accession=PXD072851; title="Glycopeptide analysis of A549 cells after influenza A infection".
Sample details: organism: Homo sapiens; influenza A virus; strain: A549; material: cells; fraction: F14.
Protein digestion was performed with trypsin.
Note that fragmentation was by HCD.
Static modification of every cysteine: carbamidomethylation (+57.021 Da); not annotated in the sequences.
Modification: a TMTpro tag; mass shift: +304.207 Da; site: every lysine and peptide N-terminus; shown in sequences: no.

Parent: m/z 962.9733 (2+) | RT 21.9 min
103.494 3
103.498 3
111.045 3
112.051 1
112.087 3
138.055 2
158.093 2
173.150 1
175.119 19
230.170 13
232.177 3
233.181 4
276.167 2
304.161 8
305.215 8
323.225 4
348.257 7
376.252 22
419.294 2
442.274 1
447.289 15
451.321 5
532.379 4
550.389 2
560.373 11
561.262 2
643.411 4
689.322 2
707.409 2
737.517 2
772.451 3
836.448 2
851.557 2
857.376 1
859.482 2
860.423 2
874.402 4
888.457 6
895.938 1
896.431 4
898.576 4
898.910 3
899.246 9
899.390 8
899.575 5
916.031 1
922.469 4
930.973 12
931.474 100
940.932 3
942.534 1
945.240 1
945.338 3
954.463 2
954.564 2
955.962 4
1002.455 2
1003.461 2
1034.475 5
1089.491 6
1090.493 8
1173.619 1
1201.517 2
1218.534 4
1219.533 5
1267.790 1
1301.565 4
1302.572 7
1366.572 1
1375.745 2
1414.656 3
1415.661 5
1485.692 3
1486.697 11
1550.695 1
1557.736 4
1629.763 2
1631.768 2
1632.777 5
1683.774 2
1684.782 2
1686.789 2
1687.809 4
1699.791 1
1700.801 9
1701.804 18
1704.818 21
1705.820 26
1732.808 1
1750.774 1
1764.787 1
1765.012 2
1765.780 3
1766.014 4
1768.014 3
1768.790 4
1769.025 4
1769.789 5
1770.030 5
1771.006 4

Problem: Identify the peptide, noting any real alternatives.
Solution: AALM[Oxidation]ESQGQQQEER - confident

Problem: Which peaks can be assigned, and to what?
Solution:
R-NH3 immonium 112.087
y1-NH3 158.093
y1 175.119
y2 304.161
cleaved tag 305.215
a1 348.257
b1 376.252
a2 419.294
b2 447.289
a3 532.379
b3 560.373
y4 561.262
b4-CH4SO 643.411
y5 689.322
b4 707.409
b5-CH4SO 772.451
b5 836.448
y7-NH3 857.376
b6-CH4SO 859.482
y7 874.402
precursor-CH4SO++ 930.973
precursor-NH3++ 954.463
y8 1002.455
y8 isotope 1003.461
y9 1089.491
y9 isotope 1090.493
y10-NH3 1201.517
y10 1218.534
y10 isotope 1219.533
y11-CH4SO 1301.565
y12-CH4SO 1414.656
y13-CH4SO 1485.692
b13-H2O 1732.808

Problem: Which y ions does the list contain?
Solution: y1, y2, y4, y5, y7, y8, y9 and y10.

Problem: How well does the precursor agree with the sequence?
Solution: The m/z should be 962.9713 in theory, so the error is +2.1 ppm.

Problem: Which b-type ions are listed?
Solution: b1, b2, b3, b4 and b5.

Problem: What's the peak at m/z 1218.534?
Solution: The peak at m/z 1218.534 is y10: the last 10 residues (ESQGQQQEER), charge 1+.